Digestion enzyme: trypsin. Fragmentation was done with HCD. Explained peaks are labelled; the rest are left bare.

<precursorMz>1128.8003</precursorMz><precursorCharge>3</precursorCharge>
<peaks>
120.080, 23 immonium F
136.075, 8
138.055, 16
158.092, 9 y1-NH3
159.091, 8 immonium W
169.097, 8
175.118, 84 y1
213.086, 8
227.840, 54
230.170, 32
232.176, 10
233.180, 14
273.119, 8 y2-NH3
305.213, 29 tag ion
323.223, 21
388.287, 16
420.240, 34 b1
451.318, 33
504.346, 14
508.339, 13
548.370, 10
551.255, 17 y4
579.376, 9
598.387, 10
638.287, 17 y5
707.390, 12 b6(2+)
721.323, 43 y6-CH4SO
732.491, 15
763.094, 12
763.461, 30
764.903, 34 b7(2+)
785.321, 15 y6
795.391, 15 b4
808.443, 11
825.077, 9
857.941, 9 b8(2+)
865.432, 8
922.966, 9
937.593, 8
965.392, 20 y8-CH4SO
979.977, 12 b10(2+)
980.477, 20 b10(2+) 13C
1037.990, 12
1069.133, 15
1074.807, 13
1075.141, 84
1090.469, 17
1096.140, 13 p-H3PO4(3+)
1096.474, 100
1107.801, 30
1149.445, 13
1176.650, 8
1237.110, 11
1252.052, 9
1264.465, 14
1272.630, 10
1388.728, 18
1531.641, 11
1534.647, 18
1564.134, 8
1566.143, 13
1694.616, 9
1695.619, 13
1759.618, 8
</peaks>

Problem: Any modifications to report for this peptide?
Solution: Yes, the peptide has a TMTpro tag on the N-terminus, a TMTpro tag on K6, phosphorylation on S12 and oxidation on M16.

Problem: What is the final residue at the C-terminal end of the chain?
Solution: Arginine (R)

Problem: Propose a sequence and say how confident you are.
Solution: [TMTpro]-DFNNWK[TMTpro]DWEDDS[Phospho]DEDM[Oxidation]SNFDR - 0.99

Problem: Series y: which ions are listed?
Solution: y1, y4, y5 and y6.

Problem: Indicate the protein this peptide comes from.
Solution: Prostaglandin E synthase 3 (PTGES3, Q15185), residues 102 to 122.